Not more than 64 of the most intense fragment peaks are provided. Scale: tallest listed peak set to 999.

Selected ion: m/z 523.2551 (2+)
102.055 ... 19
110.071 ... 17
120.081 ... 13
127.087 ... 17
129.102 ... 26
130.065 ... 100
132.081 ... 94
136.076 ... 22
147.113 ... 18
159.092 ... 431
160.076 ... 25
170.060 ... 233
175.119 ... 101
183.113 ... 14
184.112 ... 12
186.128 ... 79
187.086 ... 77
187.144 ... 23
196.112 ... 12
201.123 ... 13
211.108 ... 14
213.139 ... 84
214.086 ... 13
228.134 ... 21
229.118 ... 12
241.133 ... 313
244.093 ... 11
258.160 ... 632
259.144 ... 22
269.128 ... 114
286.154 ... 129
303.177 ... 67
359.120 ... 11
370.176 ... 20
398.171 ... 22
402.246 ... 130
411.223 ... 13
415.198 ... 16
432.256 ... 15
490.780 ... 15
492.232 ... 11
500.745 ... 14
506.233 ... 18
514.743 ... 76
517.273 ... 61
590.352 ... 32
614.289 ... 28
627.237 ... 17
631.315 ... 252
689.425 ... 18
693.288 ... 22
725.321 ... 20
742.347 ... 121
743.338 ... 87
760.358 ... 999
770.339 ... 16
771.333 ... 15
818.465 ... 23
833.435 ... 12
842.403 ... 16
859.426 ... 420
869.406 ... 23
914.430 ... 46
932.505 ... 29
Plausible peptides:
* WVENDVQR (prob. 99%)
Molecular formula: C45H68N14O15
Error: -3.1 ppm
Intensity explained: 69%
Observed mass: 1044.496 Da
Order not fixed by the main ion series: none
Identified fragments: imm(E) = 102.055; imm(W) = 159.092; y1 = 175.119; int. VE-28 = 201.123; int. VE-18 = 211.108; int. VQ = 228.134; int. VE = 229.118; int. EN = 244.093; a2 = 258.160; b2 = 286.154; y2 = 303.177; int. END = 359.120; y3 = 402.246; b3 = 415.198; parent-17^2 = 514.743; y4 = 517.273; y5-17 = 614.289; b5-17 = 627.237; y5 = 631.315; b6-18 = 725.321; y6-18 = 742.347; b6 = 743.338; y6 = 760.358; y7-17 = 842.403; y7 = 859.426

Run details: Protease: trypsin. How were the spectra acquired? On Orbitrap Exploris 480, using HCD.